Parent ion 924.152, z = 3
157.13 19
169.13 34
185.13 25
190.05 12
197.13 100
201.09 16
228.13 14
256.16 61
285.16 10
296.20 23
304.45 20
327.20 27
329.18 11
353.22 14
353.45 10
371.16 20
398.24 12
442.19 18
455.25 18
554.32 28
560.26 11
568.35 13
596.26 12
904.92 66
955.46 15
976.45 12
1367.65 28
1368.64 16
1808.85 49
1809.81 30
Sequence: AIAIAAGVPVVPGTDAPITSLHEAHEFS [60%]
Peak annotations:
* 157.13 = a2
* 185.13 = b2
* 228.13 = internal AGV
* 256.16 = b3
* 296.20 = internal VPV
* 327.20 = internal AIAA
* 353.22 = internal GVPV
* 371.16 = internal PGTD
* 442.19 = internal PGTDA
* 568.35 = b7
* 904.92 = y17(2+)
* 1367.65 = y12
* 1808.85 = y17

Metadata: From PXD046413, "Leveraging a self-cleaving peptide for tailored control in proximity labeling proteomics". organism=Homo sapiens. Sample details: material: cells; extract: streptavidin pull-down of biotinylated proteins. The proteins were cleaved with trypsin. The peptides were measured on Q Exactive HF. Peaks come from MaxQuant's processed lists, in which most multiply charged fragments are given as 1+.